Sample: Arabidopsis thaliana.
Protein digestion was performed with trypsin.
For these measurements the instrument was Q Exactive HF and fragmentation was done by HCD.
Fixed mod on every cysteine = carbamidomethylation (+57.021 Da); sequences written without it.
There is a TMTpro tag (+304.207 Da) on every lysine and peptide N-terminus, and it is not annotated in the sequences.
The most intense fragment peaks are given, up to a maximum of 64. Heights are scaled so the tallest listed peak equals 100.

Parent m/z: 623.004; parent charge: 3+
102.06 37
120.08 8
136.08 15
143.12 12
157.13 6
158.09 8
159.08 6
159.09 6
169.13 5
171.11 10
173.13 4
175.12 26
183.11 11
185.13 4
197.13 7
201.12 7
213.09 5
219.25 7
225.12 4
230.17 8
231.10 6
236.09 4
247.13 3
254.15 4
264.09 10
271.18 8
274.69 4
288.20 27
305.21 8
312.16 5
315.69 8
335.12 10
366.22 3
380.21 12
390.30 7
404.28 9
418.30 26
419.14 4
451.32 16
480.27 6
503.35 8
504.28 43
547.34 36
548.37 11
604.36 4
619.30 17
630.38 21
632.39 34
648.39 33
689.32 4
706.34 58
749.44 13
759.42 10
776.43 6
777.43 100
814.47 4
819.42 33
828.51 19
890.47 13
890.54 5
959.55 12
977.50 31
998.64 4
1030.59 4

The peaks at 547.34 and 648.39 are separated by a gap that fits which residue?
The gap is 101.05, which matches threonine (T), residue mass 101.05.

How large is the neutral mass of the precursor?
1865.990 Da, i.e. (m/z − 1.00728) × 3.

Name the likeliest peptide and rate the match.
LETEISALSDSELR 99%

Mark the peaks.
- 102.06: imm. E
- 157.13: int(AL-28)
- 158.09: y1-17
- 159.08: int(SA)
- 173.13: int(IS-28)
- 175.12: y1
- 183.11: int(IS-18)
- 185.13: int(AL)
- 201.12: int(IS)
- 213.09: int(ET-18)
- 231.10: int(ET)
- 271.18: y2-17
- 288.20: y2
- 305.21: tag ion
- 390.30: a1
- 418.30: b1
- 419.14: int(SDSE)
- 504.28: y4
- 547.34: b2
- 619.30: y5
- 630.38: b3-18
- 648.39: b3
- 689.32: y6-17
- 706.34: y6
- 749.44: a4
- 759.42: b4-18
- 777.43: b4
- 819.42: y7
- 890.47: y8

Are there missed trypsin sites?
Missed sites: 0.

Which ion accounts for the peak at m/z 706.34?
Ion y6 is the peak at m/z 706.34: the last 6 residues (SDSELR), charge 1+.